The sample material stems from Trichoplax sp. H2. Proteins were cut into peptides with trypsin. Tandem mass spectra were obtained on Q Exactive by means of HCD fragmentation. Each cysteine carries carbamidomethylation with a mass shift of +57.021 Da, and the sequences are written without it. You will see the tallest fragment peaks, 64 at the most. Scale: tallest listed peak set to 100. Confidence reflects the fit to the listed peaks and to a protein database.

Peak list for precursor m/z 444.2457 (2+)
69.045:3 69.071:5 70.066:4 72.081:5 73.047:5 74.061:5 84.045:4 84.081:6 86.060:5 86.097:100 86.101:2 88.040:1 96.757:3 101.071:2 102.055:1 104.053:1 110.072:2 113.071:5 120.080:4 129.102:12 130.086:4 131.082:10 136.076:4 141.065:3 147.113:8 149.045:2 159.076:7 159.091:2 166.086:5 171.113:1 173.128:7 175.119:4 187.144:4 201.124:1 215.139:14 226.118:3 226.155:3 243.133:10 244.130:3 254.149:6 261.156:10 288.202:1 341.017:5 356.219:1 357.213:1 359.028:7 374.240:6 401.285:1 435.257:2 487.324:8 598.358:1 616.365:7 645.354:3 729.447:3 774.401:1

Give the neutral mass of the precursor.
The neutral mass is 886.477 Da, from (m/z − 1.00728) × 2.

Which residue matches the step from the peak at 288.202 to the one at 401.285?
It works out to 113.083, which fits leucine or isoleucine (L/I) (residue mass 113.084).

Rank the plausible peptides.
{"IEEDLIR": "very likely"}

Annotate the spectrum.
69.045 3 unassigned
69.071 5 unassigned
70.066 4 unassigned
72.081 5 unassigned
73.047 5 unassigned
74.061 5 unassigned
84.045 4 imm(E-H2O)
84.081 6 unassigned
86.060 5 unassigned
86.097 100 imm(L/I)
86.101 2 unassigned
88.040 1 imm(D)
96.757 3 unassigned
101.071 2 unassigned
102.055 1 imm(E)
104.053 1 unassigned
110.072 2 unassigned
113.071 5 unassigned
120.080 4 unassigned
129.102 12 unassigned
130.086 4 unassigned
131.082 10 unassigned
136.076 4 unassigned
141.065 3 unassigned
147.113 8 unassigned
149.045 2 unassigned
159.076 7 unassigned
159.091 2 unassigned
166.086 5 unassigned
171.113 1 unassigned
173.128 7 unassigned
175.119 4 y1
187.144 4 unassigned
201.124 1 unassigned
215.139 14 a2
226.118 3 unassigned
226.155 3 unassigned
243.133 10 b2
244.130 3 unassigned
254.149 6 unassigned
261.156 10 unassigned
288.202 1 y2
341.017 5 unassigned
356.219 1 unassigned
357.213 1 unassigned
359.028 7 unassigned
374.240 6 unassigned
401.285 1 y3
435.257 2 unassigned
487.324 8 unassigned
598.358 1 unassigned
616.365 7 unassigned
645.354 3 y5
729.447 3 unassigned
774.401 1 y6
Probably mixed in: GTIEILNK [z=2] - y1 147.113, b2 159.076, y2 261.156, y3 374.240, y4 487.324, y5 616.365, y6 729.447